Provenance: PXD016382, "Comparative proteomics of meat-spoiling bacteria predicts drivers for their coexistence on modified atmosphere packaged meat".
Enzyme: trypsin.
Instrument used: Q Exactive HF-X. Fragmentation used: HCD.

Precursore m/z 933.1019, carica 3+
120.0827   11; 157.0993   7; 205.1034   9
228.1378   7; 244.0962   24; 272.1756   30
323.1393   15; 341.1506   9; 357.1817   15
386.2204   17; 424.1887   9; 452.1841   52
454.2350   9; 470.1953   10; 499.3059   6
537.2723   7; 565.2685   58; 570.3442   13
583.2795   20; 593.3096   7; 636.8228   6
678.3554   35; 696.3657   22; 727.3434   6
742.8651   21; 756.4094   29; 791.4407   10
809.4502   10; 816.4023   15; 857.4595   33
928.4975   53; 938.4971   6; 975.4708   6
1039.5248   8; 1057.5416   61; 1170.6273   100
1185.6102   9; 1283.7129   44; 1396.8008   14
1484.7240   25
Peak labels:
m/z 727.34: y6
m/z 975.47: y8 +TF
m/z 1185.61: y10 +PI
m/z 593.31: y10^2
m/z 636.82: y11^2 +S
m/z 1484.72: y13 +PD
m/z 742.87: y13^2
m/z 816.40: y14^2 +F
m/z 205.10: a2
m/z 120.08: Imm-F
Candidate: TMDNC(+57.02)VAFGAVFPDSPITFHEANEK, fairly high
Formula: C123H181N31O40S2
Monoisotopic mass: 2796.2524 Da
Precursor error: +11.3 ppm
Backbone bonds with an ion: 6 of 24
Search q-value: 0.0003
Stretches of unproven order: T1-V11, P13-D14, P16-I17, T18-F19, H20-K25